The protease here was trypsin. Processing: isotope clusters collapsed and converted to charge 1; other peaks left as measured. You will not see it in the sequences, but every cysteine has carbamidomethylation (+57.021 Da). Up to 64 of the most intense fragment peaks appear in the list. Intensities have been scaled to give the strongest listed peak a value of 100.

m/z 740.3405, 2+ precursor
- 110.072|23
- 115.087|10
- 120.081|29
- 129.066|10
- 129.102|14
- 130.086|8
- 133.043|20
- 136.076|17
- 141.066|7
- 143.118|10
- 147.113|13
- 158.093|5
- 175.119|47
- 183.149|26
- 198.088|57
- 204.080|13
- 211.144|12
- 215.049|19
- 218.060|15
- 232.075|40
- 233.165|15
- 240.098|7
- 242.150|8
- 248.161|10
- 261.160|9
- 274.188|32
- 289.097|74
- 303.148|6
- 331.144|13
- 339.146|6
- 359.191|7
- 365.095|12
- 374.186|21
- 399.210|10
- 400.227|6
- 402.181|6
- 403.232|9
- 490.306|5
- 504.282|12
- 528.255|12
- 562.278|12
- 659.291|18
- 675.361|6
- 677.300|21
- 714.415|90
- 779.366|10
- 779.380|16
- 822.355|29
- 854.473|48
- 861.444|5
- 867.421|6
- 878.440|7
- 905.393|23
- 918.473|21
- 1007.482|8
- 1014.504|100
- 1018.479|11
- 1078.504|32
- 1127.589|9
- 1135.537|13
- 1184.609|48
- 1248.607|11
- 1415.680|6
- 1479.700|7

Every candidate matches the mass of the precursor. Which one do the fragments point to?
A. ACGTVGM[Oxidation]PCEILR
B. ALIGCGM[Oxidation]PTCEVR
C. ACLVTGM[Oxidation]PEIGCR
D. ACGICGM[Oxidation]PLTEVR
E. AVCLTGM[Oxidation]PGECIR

Candidate D.

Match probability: 99%
Interpreted peaks:
y1+	175.119
y2+	274.188
y3+	403.232
y4+	504.282
y6+	714.415
y7+	861.444
y8+	918.473
y9+	1078.504
y11+	1248.607
b2+	232.075
b3+	289.097
b4+	402.181
y1-NH3+	158.093
y8-CH4SO+	854.473
y9-CH4SO+	1014.504
y10-CH4SO+	1127.589
y11-CH4SO+	1184.609
a2+	204.080
a4+	374.186
internal CGI	331.144
internal CGM[Oxidation]	365.095
Imm-C(cam)	133.043